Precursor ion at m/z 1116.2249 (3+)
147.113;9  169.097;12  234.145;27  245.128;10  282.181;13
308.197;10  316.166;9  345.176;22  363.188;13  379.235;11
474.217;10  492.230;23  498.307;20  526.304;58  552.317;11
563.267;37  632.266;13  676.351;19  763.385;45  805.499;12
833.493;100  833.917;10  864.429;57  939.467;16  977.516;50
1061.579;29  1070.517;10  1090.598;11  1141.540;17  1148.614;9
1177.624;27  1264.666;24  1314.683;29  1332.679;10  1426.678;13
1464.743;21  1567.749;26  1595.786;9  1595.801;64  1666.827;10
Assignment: APLPFPPLPMSTTNMAIGDMSSLLTSLAEESK (prob. 99%)
Modified residues: none | Monoisotopic mass: 3345.6546 Da | Error: -0.5 ppm | Share of listed intensity explained: 88% | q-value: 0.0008
Annotation: b8 = 833.493, b15 = 1595.801, b5 = 526.304, y8 = 864.429, y9 = 977.516, y7 = 763.385, y5 = 563.267, b10 = 1061.579, y2 = 234.145, y11 = 1177.624, y15 = 1567.749, y12 = 1264.666, y4 = 492.230, y3-H2O = 345.176, b14 = 1464.743, a5 = 498.307, y6 = 676.351, b3 = 282.181, y3 = 363.188, PMSTTN internal = 632.266, b2 = 169.097, a8 = 805.499, y10 = 1090.598, b4 = 379.235, PLPFP internal = 552.317, y4-H2O = 474.217, PLP internal = 308.197, PF internal = 245.128, b16 = 1666.827, b11 = 1148.614, MAI internal = 316.166, y1 = 147.113

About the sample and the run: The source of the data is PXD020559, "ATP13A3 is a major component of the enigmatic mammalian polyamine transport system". Organism(s): Cricetulus griseus. The sample: strain: CHO cells; material: cells; extract: membrane fraction. The peptides come from proteins digested with trypsin. Measurements were performed with Q Exactive HF as the instrument. Charge deconvolution was applied to those fragments whose charge was readable.